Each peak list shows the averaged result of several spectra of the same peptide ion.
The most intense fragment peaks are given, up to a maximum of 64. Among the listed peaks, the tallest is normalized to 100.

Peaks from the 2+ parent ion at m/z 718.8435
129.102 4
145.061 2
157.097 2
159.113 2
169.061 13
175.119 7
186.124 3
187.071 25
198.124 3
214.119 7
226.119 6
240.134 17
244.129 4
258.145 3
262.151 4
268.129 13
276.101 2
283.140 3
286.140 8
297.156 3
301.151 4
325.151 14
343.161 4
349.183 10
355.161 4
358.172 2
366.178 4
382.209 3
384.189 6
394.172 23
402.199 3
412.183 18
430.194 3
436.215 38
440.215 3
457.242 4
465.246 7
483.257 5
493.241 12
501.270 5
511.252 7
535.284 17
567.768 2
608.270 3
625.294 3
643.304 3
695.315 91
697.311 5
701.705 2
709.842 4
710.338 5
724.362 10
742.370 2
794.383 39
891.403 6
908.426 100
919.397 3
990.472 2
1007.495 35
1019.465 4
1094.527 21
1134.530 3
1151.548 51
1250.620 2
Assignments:
- y(1), 175.119
- y(2), 262.151
- y(3), 349.183
- y(4), 436.215
- y(5), 535.284
- y(6), 695.315
- y(7), 794.383
- y(8), 908.426
- y(9), 1007.495
- y(10), 1094.527
- y(11), 1151.548
- y(12), 1250.620
- b(2), 187.071
- b(3), 286.140
- b(4), 343.161
- b(5), 430.194
- b(7), 643.304
- b(8), 742.370
- y(8)-NH3, 891.403
- y(9)-NH3, 990.472
- y(11)-NH3, 1134.530
- y(11)-NH3++, 567.768
- b(2)-H2O, 169.061
- b(3)-H2O, 268.129
- b(4)-H2O, 325.151
- b(5)-H2O, 412.183
- b(6)-H2O, 511.252
- b(7)-H2O, 625.294
- b(8)-H2O, 724.362
- a(3), 258.145
- a(5), 402.199
- precursor-H2O++, 709.842
- precursor-NH3++, 710.338
- int(GV-CO), 129.102
- int(GS), 145.061
- int(GV), 157.097
- int(VN-CO), 186.124
- int(VN), 214.119
- int(VGS-H2O), 226.119
- int(VGS), 244.129
- int(SVN-H2O), 283.140
- int(SVN), 301.151
- int(GSVN), 358.172
Likeliest peptide: EGVGSVNVC(cam)VSSSR
Certainty: confident, 99%
Bonds covered: 12 of 13 | Order taken from the database: E1-G2

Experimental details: The sample is from Homo sapiens. Tandem mass spectra were obtained by HCD.